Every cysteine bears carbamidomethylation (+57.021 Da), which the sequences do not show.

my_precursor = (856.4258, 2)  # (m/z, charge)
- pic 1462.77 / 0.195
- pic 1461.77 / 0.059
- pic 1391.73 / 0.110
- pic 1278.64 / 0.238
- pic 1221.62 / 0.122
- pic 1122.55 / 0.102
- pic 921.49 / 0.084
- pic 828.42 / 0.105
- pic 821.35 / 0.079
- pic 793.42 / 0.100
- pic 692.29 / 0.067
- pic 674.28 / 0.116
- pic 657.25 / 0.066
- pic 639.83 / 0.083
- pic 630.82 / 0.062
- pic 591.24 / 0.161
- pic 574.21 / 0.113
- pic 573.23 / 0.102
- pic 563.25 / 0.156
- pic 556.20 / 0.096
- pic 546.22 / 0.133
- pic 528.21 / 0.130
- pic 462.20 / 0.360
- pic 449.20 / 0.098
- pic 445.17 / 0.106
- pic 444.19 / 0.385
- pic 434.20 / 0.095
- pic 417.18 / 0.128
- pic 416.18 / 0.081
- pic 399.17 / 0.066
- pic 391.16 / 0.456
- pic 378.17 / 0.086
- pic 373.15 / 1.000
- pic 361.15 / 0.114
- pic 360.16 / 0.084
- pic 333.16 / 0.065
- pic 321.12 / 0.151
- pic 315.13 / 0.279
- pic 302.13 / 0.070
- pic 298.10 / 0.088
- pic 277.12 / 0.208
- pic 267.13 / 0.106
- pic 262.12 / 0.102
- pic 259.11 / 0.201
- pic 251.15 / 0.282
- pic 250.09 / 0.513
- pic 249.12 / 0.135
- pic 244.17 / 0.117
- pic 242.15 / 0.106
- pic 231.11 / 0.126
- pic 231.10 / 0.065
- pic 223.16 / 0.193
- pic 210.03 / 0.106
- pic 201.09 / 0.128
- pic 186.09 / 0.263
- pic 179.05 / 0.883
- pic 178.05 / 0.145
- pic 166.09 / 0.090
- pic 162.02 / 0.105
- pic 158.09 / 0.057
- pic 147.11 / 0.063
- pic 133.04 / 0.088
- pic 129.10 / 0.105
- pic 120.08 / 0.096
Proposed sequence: AGESVLVHGASGGVGLAAC (0.90)
Precursor error: +0.7 ppm; Cleavages seen: 8 of 18; Protein: Quinone oxidoreductase (CRYZ, Q08257); Location: 148-166; Measured neutral mass: 1710.837 Da; Peptide ends: one end was not made by the enzyme; Order not shown by the fragments: A1-H8, G9-A10, S11-G13
Peak assignments:
- pic 1462.77 / 0.195 = b17+
- pic 1461.77 / 0.059 = ?
- pic 1391.73 / 0.110 = b16+
- pic 1278.64 / 0.238 = b15+
- pic 1221.62 / 0.122 = b14+
- pic 1122.55 / 0.102 = b13+
- pic 921.49 / 0.084 = b10+
- pic 828.42 / 0.105 = ?
- pic 821.35 / 0.079 = ?
- pic 793.42 / 0.100 = b8+
- pic 692.29 / 0.067 = ?
- pic 674.28 / 0.116 = ?
- pic 657.25 / 0.066 = ?
- pic 639.83 / 0.083 = b15++
- pic 630.82 / 0.062 = b15-H2O++
- pic 591.24 / 0.161 = ?
- pic 574.21 / 0.113 = ?
- pic 573.23 / 0.102 = ?
- pic 563.25 / 0.156 = ?
- pic 556.20 / 0.096 = ?
- pic 546.22 / 0.133 = ?
- pic 528.21 / 0.130 = ?
- pic 462.20 / 0.360 = ?
- pic 449.20 / 0.098 = ?
- pic 445.17 / 0.106 = ?
- pic 444.19 / 0.385 = ?
- pic 434.20 / 0.095 = y4+
- pic 417.18 / 0.128 = ?
- pic 416.18 / 0.081 = ?
- pic 399.17 / 0.066 = ?
- pic 391.16 / 0.456 = ?
- pic 378.17 / 0.086 = ?
- pic 373.15 / 1.000 = ?
- pic 361.15 / 0.114 = ?
- pic 360.16 / 0.084 = ?
- pic 333.16 / 0.065 = ?
- pic 321.12 / 0.151 = y3+
- pic 315.13 / 0.279 = ?
- pic 302.13 / 0.070 = ?
- pic 298.10 / 0.088 = ?
- pic 277.12 / 0.208 = ?
- pic 267.13 / 0.106 = ?
- pic 262.12 / 0.102 = ?
- pic 259.11 / 0.201 = ?
- pic 251.15 / 0.282 = ?
- pic 250.09 / 0.513 = y2+
- pic 249.12 / 0.135 = ?
- pic 244.17 / 0.117 = ?
- pic 242.15 / 0.106 = int(GLA)
- pic 231.11 / 0.126 = ?
- pic 231.10 / 0.065 = ?
- pic 223.16 / 0.193 = ?
- pic 210.03 / 0.106 = ?
- pic 201.09 / 0.128 = ?
- pic 186.09 / 0.263 = ?
- pic 179.05 / 0.883 = y1+
- pic 178.05 / 0.145 = ?
- pic 166.09 / 0.090 = ?
- pic 162.02 / 0.105 = ?
- pic 158.09 / 0.057 = ?
- pic 147.11 / 0.063 = ?
- pic 133.04 / 0.088 = C(cam) immonium
- pic 129.10 / 0.105 = ?
- pic 120.08 / 0.096 = ?

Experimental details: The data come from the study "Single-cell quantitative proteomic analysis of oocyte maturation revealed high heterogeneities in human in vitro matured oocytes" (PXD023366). Sample from Homo sapiens. Recorded for this sample: material: oocyte (single cell); time: metaphase II; treatment: in vivo maturation. The digest was prepared with trypsin. How were the spectra acquired? On Q Exactive HF, using HCD.